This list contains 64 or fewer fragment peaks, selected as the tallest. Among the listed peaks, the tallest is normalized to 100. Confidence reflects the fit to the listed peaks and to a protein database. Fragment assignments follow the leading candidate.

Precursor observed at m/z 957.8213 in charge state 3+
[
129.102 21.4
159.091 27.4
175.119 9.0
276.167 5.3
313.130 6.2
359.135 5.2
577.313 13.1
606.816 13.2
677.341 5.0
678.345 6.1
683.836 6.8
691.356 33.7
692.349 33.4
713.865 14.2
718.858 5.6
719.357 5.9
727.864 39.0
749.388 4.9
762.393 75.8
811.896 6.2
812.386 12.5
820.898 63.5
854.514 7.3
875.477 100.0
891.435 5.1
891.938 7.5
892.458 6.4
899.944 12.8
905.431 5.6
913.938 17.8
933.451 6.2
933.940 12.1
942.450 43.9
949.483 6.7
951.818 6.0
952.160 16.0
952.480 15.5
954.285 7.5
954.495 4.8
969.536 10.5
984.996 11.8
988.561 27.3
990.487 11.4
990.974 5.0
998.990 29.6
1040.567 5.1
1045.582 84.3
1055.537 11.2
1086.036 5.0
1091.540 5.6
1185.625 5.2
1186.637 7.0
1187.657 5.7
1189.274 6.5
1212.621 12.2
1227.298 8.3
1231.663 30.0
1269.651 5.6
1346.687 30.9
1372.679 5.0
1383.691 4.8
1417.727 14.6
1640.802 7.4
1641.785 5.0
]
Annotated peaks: 175.119 y(1), 276.167 y(2), 577.313 y(5), 691.356 y(6), 762.393 y(7), 875.477 y(8), 988.561 y(9), 1045.582 y(10), 1231.663 y(11), 1346.687 y(12), 1417.727 y(13), 854.514 b(7), 969.536 b(8), 1040.567 b(9), 1212.621 b(11), 606.816 b(11)²⁺, 1269.651 b(12), 1383.691 b(13), 692.349 b(13)²⁺, 727.864 b(14)²⁺, 1640.802 b(16), 820.898 b(16)²⁺, 913.938 b(17)²⁺, 942.450 b(18)²⁺, 998.990 b(19)²⁺, 1055.537 b(20)²⁺, 683.836 b(13)-NH3²⁺, 718.858 b(14)-H2O²⁺, 719.357 b(14)-NH3²⁺, 811.896 b(16)-H2O²⁺, 812.386 b(16)-NH3²⁺, 905.431 b(17)-NH3²⁺, 933.451 b(18)-H2O²⁺, 933.940 b(18)-NH3²⁺, 951.818 p-H2O³⁺, 359.135 int. DWG, 159.091 imm. W, 952.160 p-H2O³⁺ isotope
Call: KLEIRVDDAGDGNAADWGIIANGMLTR (prob. 99%)
Theoretical neutral mass: 2870.4345 Da
Precursor mass error: +2.6 ppm
Cleavages seen: 17 of 26
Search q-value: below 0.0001
Source protein: Glycosyl hydrolase family 98 putative carbohydrate binding module (Amuc_1438, B2UKY7)
Position in protein: 613-639
Residues whose order the peaks leave open: K1-D7, G10-D11, G23-L25

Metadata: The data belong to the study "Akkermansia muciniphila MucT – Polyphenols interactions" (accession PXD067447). Species of origin: Akkermansia muciniphila ATCC BAA-835. Sample details: strain: MucT (ATCC BAA-835); material: cells; medium: basal medium; treatment: vehicle control; time: 21 h. Protein cleavage by trypsin. The mass spectrometer used was Orbitrap Exploris 480, with HCD as the fragmentation method.